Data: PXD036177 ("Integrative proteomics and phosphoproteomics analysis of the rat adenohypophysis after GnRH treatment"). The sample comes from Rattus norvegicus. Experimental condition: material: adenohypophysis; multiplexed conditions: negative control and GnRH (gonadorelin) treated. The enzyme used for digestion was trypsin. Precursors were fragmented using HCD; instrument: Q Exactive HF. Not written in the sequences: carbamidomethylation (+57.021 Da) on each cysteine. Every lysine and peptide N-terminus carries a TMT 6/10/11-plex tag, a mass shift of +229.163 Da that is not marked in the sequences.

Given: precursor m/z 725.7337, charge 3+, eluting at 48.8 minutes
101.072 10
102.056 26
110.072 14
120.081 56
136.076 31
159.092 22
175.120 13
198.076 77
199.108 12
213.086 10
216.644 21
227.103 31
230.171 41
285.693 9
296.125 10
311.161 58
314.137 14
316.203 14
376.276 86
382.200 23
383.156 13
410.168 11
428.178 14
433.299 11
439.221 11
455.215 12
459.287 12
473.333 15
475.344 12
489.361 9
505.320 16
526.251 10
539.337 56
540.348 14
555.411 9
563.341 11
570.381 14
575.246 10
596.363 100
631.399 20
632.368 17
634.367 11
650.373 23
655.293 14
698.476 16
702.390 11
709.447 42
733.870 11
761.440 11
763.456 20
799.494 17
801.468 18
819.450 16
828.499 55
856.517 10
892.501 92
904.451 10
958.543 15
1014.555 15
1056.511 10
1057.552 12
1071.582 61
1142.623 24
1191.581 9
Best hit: FSVSIEPESNFIGYK
Certainty: secure, 99%
Modified residues: only the fixed ones
Formula: C96[13C]8H157N19[15N]2O29
Monoisotopic mass: 2174.1665 Da
Explained intensity: 44%
Cleavages seen: 9 of 14
Neutral mass: 2174.179 Da
Peak annotations:
102.056  imm E
120.081  imm F
136.076  imm Y
230.171  intact tag
296.125  PES-H2O internal
314.137  PES internal
376.276  y1
428.178  PESN internal
539.337  y2
563.341  b3
575.246  PESNF internal
596.363  y3
632.368  b4-H2O
650.373  b4
709.447  y4
763.456  b5
856.517  y5
892.501  b6